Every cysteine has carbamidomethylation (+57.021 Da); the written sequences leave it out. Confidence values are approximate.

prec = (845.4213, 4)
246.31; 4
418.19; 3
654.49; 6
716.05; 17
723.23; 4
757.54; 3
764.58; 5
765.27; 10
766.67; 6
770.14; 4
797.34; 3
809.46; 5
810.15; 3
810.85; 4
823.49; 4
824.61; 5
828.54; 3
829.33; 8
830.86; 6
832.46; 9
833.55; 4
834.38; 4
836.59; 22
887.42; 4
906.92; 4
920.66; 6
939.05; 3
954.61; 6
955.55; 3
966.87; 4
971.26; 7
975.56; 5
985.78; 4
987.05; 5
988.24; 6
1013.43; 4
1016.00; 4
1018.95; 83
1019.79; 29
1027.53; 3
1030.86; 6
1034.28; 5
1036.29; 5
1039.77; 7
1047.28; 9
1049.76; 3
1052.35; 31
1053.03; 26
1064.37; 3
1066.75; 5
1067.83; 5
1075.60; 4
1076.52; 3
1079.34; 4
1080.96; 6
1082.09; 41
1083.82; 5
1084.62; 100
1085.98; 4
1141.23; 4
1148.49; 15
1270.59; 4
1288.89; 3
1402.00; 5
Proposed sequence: no peptide assigned
Observed mass: 3377.656 Da

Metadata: The analysed material came from Mus musculus. The sample: strain: 4T1; material: extracellular vesicles; treatment: paclitaxel; time: 72 h; medium: EV-depleted medium with 5% FBS. The mass spectrometer used for acquisition was LTQ Orbitrap Elite. Fragment m/z values are accurate only to about 0.5.